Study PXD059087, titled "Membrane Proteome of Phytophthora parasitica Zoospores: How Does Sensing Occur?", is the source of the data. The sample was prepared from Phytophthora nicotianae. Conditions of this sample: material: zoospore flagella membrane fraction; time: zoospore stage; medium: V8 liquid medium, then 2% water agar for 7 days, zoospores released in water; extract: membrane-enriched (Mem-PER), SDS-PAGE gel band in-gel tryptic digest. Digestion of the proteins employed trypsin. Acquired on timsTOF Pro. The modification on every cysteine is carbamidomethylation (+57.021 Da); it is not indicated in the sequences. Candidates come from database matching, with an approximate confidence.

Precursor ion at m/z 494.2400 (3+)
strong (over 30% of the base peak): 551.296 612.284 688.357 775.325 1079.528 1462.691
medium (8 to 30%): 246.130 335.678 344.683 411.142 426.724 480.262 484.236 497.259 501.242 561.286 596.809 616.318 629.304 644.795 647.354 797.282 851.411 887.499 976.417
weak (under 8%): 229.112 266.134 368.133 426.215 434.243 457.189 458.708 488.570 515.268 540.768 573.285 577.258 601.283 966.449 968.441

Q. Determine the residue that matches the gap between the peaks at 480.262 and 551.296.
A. Gap 71.034: alanine (A), residue mass 71.037.

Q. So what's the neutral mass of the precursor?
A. From (m/z − 1.00728) × 3 we get 1479.698 Da.

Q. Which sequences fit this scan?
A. QCLLDYHAGFTR, firm, 99%

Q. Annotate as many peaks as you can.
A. 480.262 -> y4 | 551.296 -> y5 | 688.357 -> y6 | 344.683 -> y6++ | 851.411 -> y7 | 426.215 -> y7++ | 966.449 -> y8 | 1079.528 -> y9 | 596.809 -> y10++ | 515.268 -> b4 | 335.678 -> y6-H2O++ | 497.259 -> b4-H2O | 612.284 -> b5-H2O | 644.795 -> b11-H2O++ | 488.570 -> parent-NH3+++

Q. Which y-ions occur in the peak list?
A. y4, y5, y6, y7, y8, y9 and y10.

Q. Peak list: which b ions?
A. b4.

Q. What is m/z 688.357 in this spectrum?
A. m/z 688.357 is y6: the last 6 residues (HAGFTR), charge 1+.